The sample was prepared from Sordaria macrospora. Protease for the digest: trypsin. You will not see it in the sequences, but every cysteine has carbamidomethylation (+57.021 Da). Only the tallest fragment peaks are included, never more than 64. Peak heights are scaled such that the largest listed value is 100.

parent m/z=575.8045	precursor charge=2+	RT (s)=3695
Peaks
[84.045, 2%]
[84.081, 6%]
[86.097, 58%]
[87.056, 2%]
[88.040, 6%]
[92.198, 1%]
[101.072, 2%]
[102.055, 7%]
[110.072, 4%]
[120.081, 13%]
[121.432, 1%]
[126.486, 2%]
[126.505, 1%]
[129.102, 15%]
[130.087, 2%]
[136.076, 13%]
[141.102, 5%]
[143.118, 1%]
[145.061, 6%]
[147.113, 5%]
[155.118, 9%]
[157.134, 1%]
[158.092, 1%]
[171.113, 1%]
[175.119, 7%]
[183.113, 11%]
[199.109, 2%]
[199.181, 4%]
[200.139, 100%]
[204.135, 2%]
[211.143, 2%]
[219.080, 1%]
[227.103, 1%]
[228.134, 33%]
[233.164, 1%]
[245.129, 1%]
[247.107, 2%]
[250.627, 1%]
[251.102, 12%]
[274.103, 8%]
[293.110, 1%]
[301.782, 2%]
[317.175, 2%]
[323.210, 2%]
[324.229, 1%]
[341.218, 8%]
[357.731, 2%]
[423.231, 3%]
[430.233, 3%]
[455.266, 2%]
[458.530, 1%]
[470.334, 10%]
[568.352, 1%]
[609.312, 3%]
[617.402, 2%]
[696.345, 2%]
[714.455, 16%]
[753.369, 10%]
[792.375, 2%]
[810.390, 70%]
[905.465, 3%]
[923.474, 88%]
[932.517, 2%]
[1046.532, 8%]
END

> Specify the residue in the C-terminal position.
Arginine [R].

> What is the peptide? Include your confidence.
{"NILGGSWTFR": 0.99}

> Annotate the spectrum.
Imm-L/I (86.097); a1 (87.056); Imm-F (120.081); LG-CO internal (143.118); GS internal (145.061); y1-NH3 (158.092); LG internal (171.113); y1 (175.119); a2 (200.139); b2 (228.134); b3-H2O (323.210); b3 (341.218); y3 (423.231); b5 (455.266); y4 (609.312); y5 (696.345); y6 (753.369); y7-H2O (792.375); y7 (810.390); y8-H2O (905.465); y8 (923.474)

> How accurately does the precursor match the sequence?
+1.2 ppm, based on a calculated m/z of 575.8038.

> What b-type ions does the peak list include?
b2, b3 and b5.

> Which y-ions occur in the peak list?
y1, y3, y4, y5, y6, y7 and y8.

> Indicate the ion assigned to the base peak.
The annotation at m/z 200.139 is a2, which stands for the first 2 residues (NI), charge 1+, minus CO.